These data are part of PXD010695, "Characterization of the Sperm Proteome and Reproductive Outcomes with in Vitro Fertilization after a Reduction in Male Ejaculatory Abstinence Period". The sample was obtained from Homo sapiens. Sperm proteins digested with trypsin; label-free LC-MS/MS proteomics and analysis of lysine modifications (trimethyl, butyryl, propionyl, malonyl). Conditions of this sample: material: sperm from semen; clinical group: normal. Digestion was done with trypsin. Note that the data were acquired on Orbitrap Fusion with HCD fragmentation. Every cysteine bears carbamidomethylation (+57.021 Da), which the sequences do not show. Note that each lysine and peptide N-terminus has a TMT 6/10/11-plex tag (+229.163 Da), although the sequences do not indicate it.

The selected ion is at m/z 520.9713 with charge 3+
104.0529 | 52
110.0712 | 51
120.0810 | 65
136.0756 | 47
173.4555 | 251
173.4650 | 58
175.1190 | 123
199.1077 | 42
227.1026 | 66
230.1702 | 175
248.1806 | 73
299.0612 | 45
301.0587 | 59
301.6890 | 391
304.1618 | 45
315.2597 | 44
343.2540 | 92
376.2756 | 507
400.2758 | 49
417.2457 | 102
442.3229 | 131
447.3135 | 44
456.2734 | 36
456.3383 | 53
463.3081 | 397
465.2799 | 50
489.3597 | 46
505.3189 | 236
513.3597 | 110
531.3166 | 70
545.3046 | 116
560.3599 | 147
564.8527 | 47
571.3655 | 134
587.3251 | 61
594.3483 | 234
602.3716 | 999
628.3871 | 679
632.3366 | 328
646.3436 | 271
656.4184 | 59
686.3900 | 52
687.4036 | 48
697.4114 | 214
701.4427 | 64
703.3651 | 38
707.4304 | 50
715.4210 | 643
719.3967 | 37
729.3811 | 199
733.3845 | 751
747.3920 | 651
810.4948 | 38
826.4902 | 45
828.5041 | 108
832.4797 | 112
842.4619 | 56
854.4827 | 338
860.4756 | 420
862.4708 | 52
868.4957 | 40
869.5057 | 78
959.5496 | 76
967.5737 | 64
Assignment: GLMDTIVPEK
How sure: strong, 90%
Could also be: none in contention
Modifications: only the fixed ones
Molecular formula: C64[13C]8H123N13[15N]2O20S
Share of listed intensity explained: 41%
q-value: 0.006
Protein: Coiled-coil domain-containing protein 180 (CCDC180, Q9P1Z9)
Taxon: Homo sapiens
Observed mass: 1559.892 Da
Explained peaks: M immonium = 104.0529 | cleaved tag = 230.1702 | y(3)++ = 301.6890 | y(1) = 376.2756 | b(2) = 400.2758 | y(2) = 505.3189 | b(3) = 531.3166 | y(3) = 602.3716 | b(4) = 646.3436 | y(4) = 701.4427 | a(5) = 719.3967 | b(5)-H2O = 729.3811 | b(5) = 747.3920 | a(6) = 832.4797 | b(6)-H2O = 842.4619 | b(6) = 860.4756 | b(7) = 959.5496